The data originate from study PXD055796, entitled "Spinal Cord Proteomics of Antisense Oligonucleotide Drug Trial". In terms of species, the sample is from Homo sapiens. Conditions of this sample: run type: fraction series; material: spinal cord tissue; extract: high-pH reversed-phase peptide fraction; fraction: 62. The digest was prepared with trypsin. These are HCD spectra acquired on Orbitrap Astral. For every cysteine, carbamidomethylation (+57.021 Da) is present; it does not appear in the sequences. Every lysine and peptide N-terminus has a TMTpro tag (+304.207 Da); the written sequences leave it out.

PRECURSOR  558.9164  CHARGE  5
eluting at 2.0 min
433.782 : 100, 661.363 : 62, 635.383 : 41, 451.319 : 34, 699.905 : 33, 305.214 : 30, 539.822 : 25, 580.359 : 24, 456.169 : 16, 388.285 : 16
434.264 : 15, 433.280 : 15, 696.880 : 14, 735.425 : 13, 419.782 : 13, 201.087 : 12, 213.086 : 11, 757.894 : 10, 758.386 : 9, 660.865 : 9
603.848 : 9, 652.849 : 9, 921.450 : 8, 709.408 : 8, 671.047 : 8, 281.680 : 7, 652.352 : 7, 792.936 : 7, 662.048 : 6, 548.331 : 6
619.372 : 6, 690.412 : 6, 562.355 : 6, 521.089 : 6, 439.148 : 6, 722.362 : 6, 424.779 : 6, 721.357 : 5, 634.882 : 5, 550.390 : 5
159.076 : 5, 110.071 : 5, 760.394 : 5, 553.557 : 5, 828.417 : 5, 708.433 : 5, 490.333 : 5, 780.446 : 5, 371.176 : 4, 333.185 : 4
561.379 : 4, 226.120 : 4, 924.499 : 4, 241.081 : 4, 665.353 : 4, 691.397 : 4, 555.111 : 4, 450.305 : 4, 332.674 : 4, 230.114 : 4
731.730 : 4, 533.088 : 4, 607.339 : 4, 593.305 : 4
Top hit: EKPDQDAEGKAEEK (99%)
Modified residues: only the fixed ones
Formula: C96[13C]28H204N22[15N]8O40
Cleavages seen: 10 of 13
Protein's organism: Homo sapiens
Measured neutral mass: 2789.546 Da
Order not shown by the fragments: E1-K2, P3-D4, G9-K10
Fragment assignments:
| m/z | ion |
|---|---|
| 451.319 | y1 |
| 580.359 | y2 |
| 709.408 | y3 |
| 780.446 | y4 |
| 635.383 | y6++ |
| 699.905 | y7++ |
| 735.425 | y8++ |
| 792.936 | y9++ |
| 433.782 | b2++ |
| 539.822 | b4++ |
| 603.848 | b5++ |
| 661.363 | b6++ |
| 696.880 | b7++ |
| 671.047 | b10+++ |
| 562.355 | y2-H2O |
| 281.680 | y2-H2O++ |
| 691.397 | y3-H2O |
| 424.779 | b2-H2O++ |
| 652.352 | b6-H2O++ |
| 652.849 | b6-NH3++ |
| 201.087 | int AE |
| 213.086 | int PD |
| 456.169 | int PDQD |
| 490.333 | int GK |
| 619.372 | int EGK |
| 690.412 | int AEGK |
| 305.214 | whole tag |